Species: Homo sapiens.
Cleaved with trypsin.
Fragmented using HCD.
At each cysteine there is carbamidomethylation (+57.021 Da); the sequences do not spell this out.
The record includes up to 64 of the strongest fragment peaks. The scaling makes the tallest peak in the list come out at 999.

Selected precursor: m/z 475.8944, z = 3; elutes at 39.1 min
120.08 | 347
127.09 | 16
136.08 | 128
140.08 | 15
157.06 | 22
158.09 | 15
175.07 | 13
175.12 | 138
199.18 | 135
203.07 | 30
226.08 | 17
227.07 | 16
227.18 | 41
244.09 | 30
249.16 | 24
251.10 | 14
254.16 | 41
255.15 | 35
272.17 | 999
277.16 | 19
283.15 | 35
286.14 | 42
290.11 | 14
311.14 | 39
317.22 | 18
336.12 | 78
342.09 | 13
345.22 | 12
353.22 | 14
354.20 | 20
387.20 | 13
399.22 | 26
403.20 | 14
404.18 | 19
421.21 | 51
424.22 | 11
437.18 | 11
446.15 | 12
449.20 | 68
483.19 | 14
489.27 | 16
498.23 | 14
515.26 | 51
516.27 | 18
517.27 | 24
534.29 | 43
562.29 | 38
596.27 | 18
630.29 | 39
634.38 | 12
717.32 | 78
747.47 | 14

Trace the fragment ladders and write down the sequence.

Precursor m/z 475.8944 at 3+ works out to 1424.661 Da neutral mass.

The y series is read from the C-terminus and starts from water plus a proton (19.018):
y1 175.12: +156.10 = R
y2 272.17: +97.05 = P
y3 387.20: +115.03 = D
y4 515.26: +128.06 = Q
y5 630.29: +115.03 = D
y6 717.32: +87.03 = S
Taking the last y ion from MH+ leaves 708.35 = a stretch that the mass alone does not identify

b series read N-terminus first; origin at a proton (1.007):
b2 227.18: +226.17 = a mass that would fit L/I + L/I
b4 399.22: +172.04 = a gap, perhaps D + G
b5 562.29: +163.07 = Y

Joining the ladders at b 562.29 and y 717.32: 147.07 = F

Partial sequence: <226.17><172.04>YFSDQDPR.

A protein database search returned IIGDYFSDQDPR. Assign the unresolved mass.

II accounts for the 226.17 gap (calc. 226.168).
GD accounts for the 172.04 gap (calc. 172.048).
The peptide's calculated mass is 1424.657 Da.

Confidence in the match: near certain, 99%
Ions assigned: y2 272.17 | immonium F 120.08 | y1 175.12 | a2 199.18 | immonium Y 136.08 | int. GDY 336.12 | y6 717.32 | int. IGDY 449.20 | y4 515.26 | a5 534.29 | int. IGD 286.14 | y2-H2O 254.16 | b2 227.18 | int. YF 311.14 | y5 630.29 | b5 562.29 | y2-NH3 255.15 | int. YF-CO 283.15 | int. SD 203.07 | int. DQ 244.09 | b4 399.22 | y1-NH3 158.09 | int. GDYF 483.19 | y4-NH3 498.23 | y3 387.20 | int. SD-CO 175.07 | int. SDQD 446.15